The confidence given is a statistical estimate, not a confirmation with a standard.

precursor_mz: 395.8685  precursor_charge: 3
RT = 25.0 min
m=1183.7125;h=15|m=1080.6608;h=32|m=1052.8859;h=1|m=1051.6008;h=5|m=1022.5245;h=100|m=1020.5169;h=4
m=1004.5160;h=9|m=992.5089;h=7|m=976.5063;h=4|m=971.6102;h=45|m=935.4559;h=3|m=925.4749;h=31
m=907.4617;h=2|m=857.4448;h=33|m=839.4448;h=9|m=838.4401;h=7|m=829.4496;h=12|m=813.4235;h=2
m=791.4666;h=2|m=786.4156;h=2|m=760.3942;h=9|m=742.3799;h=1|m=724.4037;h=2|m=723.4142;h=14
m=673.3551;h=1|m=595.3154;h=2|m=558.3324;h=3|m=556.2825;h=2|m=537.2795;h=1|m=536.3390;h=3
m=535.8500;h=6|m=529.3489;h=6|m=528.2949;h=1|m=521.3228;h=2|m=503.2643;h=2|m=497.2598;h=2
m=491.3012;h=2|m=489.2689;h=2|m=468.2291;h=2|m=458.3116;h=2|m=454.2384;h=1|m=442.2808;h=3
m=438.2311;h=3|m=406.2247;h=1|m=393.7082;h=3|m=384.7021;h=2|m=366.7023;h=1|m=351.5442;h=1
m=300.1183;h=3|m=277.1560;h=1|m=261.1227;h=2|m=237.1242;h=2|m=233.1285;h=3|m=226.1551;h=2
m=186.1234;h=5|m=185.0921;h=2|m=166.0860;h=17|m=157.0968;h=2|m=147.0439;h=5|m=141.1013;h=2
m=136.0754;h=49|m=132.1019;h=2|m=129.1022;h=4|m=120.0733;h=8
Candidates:
1. YPSDKRTTAF [near certain, 99%]
Calculated monoisotopic mass: 1184.5826 Da | Precursor mass error: +0.9 ppm | Backbone bonds with an ion: 7 of 9 | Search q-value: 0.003 | Precursor neutral mass: 1184.584 Da
Matched peaks:
m=1183.7125;h=15 n/a|m=1080.6608;h=32 n/a|m=1052.8859;h=1 n/a|m=1051.6008;h=5 n/a|m=1022.5245;h=100 y9+|m=1020.5169;h=4 b9+
m=1004.5160;h=9 y9-H2O+|m=992.5089;h=7 a9+|m=976.5063;h=4 n/a|m=971.6102;h=45 n/a|m=935.4559;h=3 n/a|m=925.4749;h=31 y8+
m=907.4617;h=2 y8-H2O+|m=857.4448;h=33 n/a|m=839.4448;h=9 n/a|m=838.4401;h=7 y7+|m=829.4496;h=12 n/a|m=813.4235;h=2 n/a
m=791.4666;h=2 n/a|m=786.4156;h=2 n/a|m=760.3942;h=9 n/a|m=742.3799;h=1 n/a|m=724.4037;h=2 n/a|m=723.4142;h=14 y6+
m=673.3551;h=1 n/a|m=595.3154;h=2 y5+|m=558.3324;h=3 n/a|m=556.2825;h=2 n/a|m=537.2795;h=1 n/a|m=536.3390;h=3 n/a
m=535.8500;h=6 n/a|m=529.3489;h=6 n/a|m=528.2949;h=1 n/a|m=521.3228;h=2 n/a|m=503.2643;h=2 n/a|m=497.2598;h=2 n/a
m=491.3012;h=2 n/a|m=489.2689;h=2 n/a|m=468.2291;h=2 n/a|m=458.3116;h=2 n/a|m=454.2384;h=1 y8-H2O++|m=442.2808;h=3 n/a
m=438.2311;h=3 n/a|m=406.2247;h=1 n/a|m=393.7082;h=3 n/a|m=384.7021;h=2 n/a|m=366.7023;h=1 n/a|m=351.5442;h=1 n/a
m=300.1183;h=3 internal PSD|m=277.1560;h=1 n/a|m=261.1227;h=2 b2+|m=237.1242;h=2 y2+|m=233.1285;h=3 a2+|m=226.1551;h=2 n/a
m=186.1234;h=5 n/a|m=185.0921;h=2 internal PS|m=166.0860;h=17 y1+|m=157.0968;h=2 internal PS-CO|m=147.0439;h=5 n/a|m=141.1013;h=2 n/a
m=136.0754;h=49 imm. Y|m=132.1019;h=2 n/a|m=129.1022;h=4 n/a|m=120.0733;h=8 n/a

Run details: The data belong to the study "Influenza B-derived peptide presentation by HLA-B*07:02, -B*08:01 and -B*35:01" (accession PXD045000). Sample: Homo sapiens. Sample details: strain: C1R.B*07:02; material: B-lymphoblastoid cells; genotype: transfected with HLA-B*07:02; treatment: uninfected; extract: HLA class I peptides immunopurified with W6/32 antibody; fraction: pool 1. The experiment did not involve protease digestion of the sample. Measured on Q Exactive.